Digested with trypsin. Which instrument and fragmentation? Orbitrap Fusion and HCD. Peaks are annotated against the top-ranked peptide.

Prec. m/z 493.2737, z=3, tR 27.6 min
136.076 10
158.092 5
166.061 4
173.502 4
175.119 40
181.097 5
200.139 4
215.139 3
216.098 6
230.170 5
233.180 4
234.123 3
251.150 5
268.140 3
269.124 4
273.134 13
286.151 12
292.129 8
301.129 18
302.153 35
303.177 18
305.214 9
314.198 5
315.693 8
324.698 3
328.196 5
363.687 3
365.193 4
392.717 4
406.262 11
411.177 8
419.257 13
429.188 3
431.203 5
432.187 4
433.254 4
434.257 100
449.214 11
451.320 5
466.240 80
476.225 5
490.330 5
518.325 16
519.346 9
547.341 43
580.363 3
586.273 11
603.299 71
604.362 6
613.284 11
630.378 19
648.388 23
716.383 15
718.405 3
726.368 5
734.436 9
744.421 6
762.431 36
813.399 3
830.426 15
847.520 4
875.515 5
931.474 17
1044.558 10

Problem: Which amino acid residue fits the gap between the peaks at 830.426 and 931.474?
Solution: Subtraction gives 101.048, which matches the residue mass of threonine (T) (101.048).

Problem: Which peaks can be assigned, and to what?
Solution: y1 +R = 175.12; y2 +Q = 303.18; y3 +Y = 466.24; y4 +H = 603.30; y4(2+) = 302.15; y5 +I = 716.38; y6 +N = 830.43; y7 +T = 931.47; y8 +I = 1044.56; b1 +(+304.21)-E = 434.26; b2 +I = 547.34; b3 +T = 648.39; b4 +N = 762.43; b5 +I = 875.52; y1-NH3 = 158.09; y2-NH3 = 286.15; y3-NH3 = 449.21; y4-NH3 = 586.27; y6-NH3 = 813.40; b3-H2O = 630.38; b4-H2O = 744.42; a1 = 406.26; a2 = 519.35; a4 = 734.44; a5 = 847.52; IT internal = 215.14; TN internal = 216.10; IH internal = 251.15; HY-CO internal = 273.13; YQ internal = 292.13; HY internal = 301.13; NIH internal = 365.19; HYQ internal = 429.19; Imm-Y = 136.08; tag ion = 305.21

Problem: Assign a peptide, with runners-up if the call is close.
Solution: (+304.21)-EITNIHYQR
Conf.: near certain
Alternative assignments: nothing close

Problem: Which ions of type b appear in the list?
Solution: b1, b2, b3, b4 and b5.